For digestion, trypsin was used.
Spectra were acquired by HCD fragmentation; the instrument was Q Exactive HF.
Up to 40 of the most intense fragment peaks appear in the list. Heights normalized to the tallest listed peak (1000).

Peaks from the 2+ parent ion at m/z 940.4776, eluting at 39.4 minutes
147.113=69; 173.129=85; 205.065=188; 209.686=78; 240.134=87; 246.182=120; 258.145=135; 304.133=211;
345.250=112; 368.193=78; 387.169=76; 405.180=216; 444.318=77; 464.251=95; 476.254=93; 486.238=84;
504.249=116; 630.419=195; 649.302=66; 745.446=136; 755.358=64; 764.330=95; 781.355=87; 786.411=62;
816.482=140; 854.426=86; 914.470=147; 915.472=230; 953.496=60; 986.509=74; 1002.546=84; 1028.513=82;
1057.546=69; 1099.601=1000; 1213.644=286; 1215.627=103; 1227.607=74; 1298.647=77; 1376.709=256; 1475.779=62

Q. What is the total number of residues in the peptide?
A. The peptide has 18 residues.

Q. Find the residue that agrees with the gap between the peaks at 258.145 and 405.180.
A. They sit 147.035 apart, and that matches methionine (M) with oxidation (residue mass 147.035).

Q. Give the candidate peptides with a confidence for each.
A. TVGM[Oxidation]VYNPGEAN[Deamidated]SVVVVK
Reliability: 0.99
Competing matches: none close

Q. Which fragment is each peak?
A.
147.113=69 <y1>; 173.129=85 <a2>; 205.065=188 <int(GM[Oxidation])>; 209.686=78 <?>; 240.134=87 <b3-18>; 246.182=120 <y2>; 258.145=135 <b3>; 304.133=211 <int(VGM[Oxidation])>;
345.250=112 <y3>; 368.193=78 <?>; 387.169=76 <b4-18>; 405.180=216 <b4>; 444.318=77 <y4>; 464.251=95 <?>; 476.254=93 <a5>; 486.238=84 <b5-18>;
504.249=116 <b5>; 630.419=195 <y6>; 649.302=66 <b6-18>; 745.446=136 <y7>; 755.358=64 <?>; 764.330=95 <b7-17>; 781.355=87 <b7>; 786.411=62 <?>;
816.482=140 <y8>; 854.426=86 <?>; 914.470=147 <?>; 915.472=230 <?>; 953.496=60 <?>; 986.509=74 <?>; 1002.546=84 <y10>; 1028.513=82 <?>;
1057.546=69 <?>; 1099.601=1000 <y11>; 1213.644=286 <y12>; 1215.627=103 <?>; 1227.607=74 <?>; 1298.647=77 <?>; 1376.709=256 <y13>; 1475.779=62 <y14>

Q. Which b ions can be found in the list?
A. b3, b4, b5 and b7.

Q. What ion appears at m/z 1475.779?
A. It is y14 at m/z 1475.779: the last 14 residues (VYNPGEANSVVVVK), charge 1+.

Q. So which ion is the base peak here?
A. m/z 1099.601 is identified as y11, representing the last 11 residues (PGEANSVVVVK), charge 1+.

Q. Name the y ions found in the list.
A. y1, y2, y3, y4, y6, y7, y8, y10, y11, y12, y13 and y14.